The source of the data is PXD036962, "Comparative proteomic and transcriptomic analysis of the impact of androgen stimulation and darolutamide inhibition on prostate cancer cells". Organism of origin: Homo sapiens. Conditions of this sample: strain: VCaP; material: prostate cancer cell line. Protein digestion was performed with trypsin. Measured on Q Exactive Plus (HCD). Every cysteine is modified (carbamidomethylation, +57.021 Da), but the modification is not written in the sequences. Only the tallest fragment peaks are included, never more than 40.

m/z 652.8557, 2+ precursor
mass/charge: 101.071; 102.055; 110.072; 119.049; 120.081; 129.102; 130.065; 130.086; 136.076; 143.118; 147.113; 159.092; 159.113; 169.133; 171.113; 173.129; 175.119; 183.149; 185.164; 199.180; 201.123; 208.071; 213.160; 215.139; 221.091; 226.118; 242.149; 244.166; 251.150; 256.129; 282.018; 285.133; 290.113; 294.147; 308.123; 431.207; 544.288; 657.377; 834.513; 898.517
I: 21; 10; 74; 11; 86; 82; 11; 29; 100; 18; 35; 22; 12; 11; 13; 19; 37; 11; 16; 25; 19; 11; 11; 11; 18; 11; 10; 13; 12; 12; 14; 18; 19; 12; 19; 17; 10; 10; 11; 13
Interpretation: YGSVIQLLHM[Oxidation]K (very strong)
Molecular formula: C59H97N15O16S | Calculated mass: 1303.6958 Da | Error: +0.8 ppm | Matched intensity: 52% | Bond coverage: 8 of 10 | Taxon: Homo sapiens | Neutral mass: 1303.697 Da | Stretches of unproven order: Y1-G2, I5-Q6
Ion assignments: y(1)+ at 147.113, y(2)+ at 294.147, y(3)+ at 431.207, y(4)+ at 544.288, y(5)+ at 657.377, y(7)+ at 898.517, b(2)+ at 221.091, b(3)+ at 308.123, y(1)-H2O+ at 129.102, y(1)-NH3+ at 130.086, y(7)-CH4SO+ at 834.513, b(3)-H2O+ at 290.113, imm Q at 101.071, imm H at 110.072, imm Y at 136.076